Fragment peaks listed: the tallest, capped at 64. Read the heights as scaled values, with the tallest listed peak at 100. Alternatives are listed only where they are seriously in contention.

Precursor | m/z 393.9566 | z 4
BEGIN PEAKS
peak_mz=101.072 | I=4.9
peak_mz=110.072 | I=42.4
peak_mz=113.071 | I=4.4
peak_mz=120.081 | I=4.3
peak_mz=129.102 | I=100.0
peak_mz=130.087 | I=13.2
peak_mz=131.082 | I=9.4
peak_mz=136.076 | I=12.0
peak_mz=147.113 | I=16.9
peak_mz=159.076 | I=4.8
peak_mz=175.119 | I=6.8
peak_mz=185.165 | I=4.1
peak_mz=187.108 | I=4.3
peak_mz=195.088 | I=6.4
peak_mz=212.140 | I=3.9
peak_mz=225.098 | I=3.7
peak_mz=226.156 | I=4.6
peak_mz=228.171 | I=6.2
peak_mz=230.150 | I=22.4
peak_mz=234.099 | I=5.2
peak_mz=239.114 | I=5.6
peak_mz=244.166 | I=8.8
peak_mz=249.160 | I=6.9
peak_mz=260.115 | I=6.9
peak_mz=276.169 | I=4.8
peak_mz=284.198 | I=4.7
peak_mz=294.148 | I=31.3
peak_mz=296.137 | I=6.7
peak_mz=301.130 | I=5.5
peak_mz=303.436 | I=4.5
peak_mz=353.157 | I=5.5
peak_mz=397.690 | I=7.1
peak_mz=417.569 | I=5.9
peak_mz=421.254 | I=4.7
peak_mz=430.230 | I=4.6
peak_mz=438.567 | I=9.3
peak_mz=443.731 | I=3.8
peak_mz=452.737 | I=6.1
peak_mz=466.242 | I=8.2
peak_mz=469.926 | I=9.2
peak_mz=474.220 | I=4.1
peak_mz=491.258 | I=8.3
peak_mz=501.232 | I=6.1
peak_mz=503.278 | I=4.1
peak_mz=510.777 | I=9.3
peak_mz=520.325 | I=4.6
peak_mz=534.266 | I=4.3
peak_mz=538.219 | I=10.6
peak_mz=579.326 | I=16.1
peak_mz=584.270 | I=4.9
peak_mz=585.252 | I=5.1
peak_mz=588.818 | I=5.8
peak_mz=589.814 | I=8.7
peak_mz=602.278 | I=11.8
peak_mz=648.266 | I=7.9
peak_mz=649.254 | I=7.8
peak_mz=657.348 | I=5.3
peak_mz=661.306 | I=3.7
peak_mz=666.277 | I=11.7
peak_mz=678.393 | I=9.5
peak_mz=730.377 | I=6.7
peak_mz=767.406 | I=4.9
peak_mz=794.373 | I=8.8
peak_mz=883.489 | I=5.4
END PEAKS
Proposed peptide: TGTHGLLVKQEDM(+15.99)K (99%)
Explained intensity: 62%
From protein: Alpha-2-macroglobulin (A2M, P01023)
Observed mass: 1571.797 Da
Ion assignments:
147.113	y1
294.148	y2
538.219	y4
666.277	y5
794.373	y6
397.690	y6++
588.818	y10++
657.348	y11++
438.567	y11+++
491.258	y13+++
159.076	b2
129.102	y1-H2O
130.087	y1-NH3
230.150	y2-CH4SO
474.220	y4-CH4SO
602.278	y5-CH4SO
648.266	y5-H2O
649.254	y5-NH3
730.377	y6-CH4SO
131.082	a2
284.198	internal-GLL
296.137	internal-GTH
353.157	internal-GTHG
421.254	internal-HGLL
501.232	internal-KQED
101.072	imm Q
110.072	imm H

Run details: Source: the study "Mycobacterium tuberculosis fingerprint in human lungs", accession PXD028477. Organisms in this study: Homo sapiens and Mycobacterium tuberculosis H37Rv. The enzyme used for digestion was trypsin. Measurements were performed with Q Exactive HF-X as the instrument.